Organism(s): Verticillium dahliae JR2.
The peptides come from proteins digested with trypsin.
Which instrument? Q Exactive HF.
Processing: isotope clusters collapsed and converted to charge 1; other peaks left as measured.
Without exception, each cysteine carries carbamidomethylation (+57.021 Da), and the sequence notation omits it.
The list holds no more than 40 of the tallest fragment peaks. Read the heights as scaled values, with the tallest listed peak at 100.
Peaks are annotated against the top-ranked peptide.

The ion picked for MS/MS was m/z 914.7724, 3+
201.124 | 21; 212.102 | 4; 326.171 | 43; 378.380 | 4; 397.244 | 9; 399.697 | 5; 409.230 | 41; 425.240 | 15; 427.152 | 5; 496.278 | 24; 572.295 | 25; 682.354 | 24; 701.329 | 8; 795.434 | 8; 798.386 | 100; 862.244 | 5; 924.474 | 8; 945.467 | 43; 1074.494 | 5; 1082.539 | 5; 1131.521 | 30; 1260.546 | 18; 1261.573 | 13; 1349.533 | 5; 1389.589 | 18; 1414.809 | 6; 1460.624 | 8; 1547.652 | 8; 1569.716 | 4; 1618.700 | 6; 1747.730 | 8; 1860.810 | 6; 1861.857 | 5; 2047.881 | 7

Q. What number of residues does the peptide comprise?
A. Residues: 24.

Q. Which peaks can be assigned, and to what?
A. {"y3+": 409.230, "y4+": 572.295, "y5+": 701.329, "y6+": 798.386, "y6++": 399.697, "y7+": 945.467, "y8+": 1074.494, "y9+": 1131.521, "y10+": 1260.546, "y11+": 1389.589, "y12+": 1460.624, "y13+": 1547.652, "y14+": 1618.700, "y15+": 1747.730, "y16+": 1860.810, "b2+": 201.124, "int. PLD": 326.171, "int. PLDVAW": 682.354}

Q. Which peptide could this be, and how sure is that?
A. VTPLDVAWLEASAEEGEFPEYPHR, probability 99%

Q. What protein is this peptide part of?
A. Clustered mitochondria protein homolog (CLU1, A0A444RVN0), residues 573 to 596.

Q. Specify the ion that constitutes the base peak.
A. m/z 798.386 corresponds to y6+, i.e. the last 6 residues (PEYPHR), charge 1+.

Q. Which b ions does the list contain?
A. b2.